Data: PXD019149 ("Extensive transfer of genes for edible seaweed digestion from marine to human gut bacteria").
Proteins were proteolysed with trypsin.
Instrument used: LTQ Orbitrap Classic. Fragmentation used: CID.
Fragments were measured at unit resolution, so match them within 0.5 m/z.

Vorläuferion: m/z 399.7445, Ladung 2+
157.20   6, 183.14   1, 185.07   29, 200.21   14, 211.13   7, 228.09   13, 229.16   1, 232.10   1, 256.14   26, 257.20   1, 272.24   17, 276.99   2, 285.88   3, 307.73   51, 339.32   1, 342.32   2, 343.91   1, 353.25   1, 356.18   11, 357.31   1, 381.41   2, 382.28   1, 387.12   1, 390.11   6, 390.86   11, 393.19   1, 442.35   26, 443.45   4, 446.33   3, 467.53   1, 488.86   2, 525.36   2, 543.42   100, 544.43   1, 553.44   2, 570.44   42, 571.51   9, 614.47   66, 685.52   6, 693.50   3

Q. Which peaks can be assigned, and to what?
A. {"b2+": 185.07, "a3+": 228.09, "b3+": 256.14, "y5++": 272.24, "y6++": 307.73, "parent-H2O++": 390.86, "y4+": 446.33, "y5+": 543.42, "y5+ M+1": 544.43, "y6+": 614.47, "y7+": 685.52}

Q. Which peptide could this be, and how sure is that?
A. LAAPGTIR - 99%

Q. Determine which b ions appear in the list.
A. b2 and b3.

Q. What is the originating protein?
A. nucleoside-diphosphate kinase (ndk, A0A0P0F5Q1), residues 96 to 103.